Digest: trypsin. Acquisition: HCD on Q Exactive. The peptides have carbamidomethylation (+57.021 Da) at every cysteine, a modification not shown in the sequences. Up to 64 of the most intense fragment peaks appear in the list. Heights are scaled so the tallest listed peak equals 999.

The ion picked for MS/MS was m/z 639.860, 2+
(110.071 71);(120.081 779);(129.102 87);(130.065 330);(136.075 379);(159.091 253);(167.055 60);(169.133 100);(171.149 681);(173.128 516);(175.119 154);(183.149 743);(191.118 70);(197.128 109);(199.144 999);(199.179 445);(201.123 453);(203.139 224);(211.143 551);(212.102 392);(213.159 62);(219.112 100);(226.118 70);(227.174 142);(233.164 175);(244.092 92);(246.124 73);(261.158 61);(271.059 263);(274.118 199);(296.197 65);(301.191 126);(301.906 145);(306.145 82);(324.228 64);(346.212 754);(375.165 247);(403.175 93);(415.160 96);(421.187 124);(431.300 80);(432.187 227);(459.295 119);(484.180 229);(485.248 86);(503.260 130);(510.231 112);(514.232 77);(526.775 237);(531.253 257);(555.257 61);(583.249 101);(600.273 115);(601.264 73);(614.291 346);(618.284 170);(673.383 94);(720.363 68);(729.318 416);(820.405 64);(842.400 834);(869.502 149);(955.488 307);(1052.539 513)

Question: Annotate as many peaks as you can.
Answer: 842.400: y6 | 120.081: Imm-F | 1052.539: y8 | 199.179: a2 | 729.318: y5 | 136.075: Imm-Y | 614.291: y4 | 955.488: y7 | 526.775: y8++ | 175.119: y1 | 227.174: b2 | 485.248: y3 | 324.228: b3

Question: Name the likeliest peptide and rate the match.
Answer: {"LLPLIDEFYR": "firm"}

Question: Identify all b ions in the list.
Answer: b2 and b3.